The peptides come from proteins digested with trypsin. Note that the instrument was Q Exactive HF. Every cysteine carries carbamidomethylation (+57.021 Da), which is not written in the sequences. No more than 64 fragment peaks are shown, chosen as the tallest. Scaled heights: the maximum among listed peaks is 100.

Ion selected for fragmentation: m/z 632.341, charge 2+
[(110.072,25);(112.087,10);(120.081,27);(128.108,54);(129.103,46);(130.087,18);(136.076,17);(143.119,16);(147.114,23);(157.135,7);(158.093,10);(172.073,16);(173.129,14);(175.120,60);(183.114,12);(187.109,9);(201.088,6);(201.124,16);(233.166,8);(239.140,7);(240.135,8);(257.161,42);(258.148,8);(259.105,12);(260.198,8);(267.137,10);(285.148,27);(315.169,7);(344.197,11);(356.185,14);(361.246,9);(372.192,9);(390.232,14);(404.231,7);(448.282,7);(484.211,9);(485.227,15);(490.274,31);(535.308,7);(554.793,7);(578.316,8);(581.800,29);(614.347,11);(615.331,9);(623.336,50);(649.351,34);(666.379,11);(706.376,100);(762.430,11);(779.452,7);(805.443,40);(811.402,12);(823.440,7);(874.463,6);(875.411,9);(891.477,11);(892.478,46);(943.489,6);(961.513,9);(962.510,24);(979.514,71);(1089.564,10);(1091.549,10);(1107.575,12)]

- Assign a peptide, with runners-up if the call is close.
  [+42.0106]-LEAEIATYRR
Chance of being right: 0.85
Next best: nothing close

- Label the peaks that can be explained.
  175.120 y1, 128.108 a1, 623.336 prec-H2O++, 649.351 y5-NH3, 490.274 y8++, 285.148 b2, 962.510 y8-NH3, 136.076 imm Y, 485.227 b4, 390.232 y6++, 356.185 b3, 891.477 y7-NH3, 762.430 y6-NH3, 666.379 y5, 158.093 y1-NH3, 267.137 b2-H2O, 1091.549 y9-NH3, 1089.564 b9, 112.087 imm R-NH3, 961.513 y8-H2O, 578.316 y4-NH3, 554.793 y9++, 779.452 y6, 201.088 int EA

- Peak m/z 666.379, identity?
  That peak, m/z 666.379, is y5: the last 5 residues (ATYRR), charge 1+.

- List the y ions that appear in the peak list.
  y1, y5, y6, y8 and y9.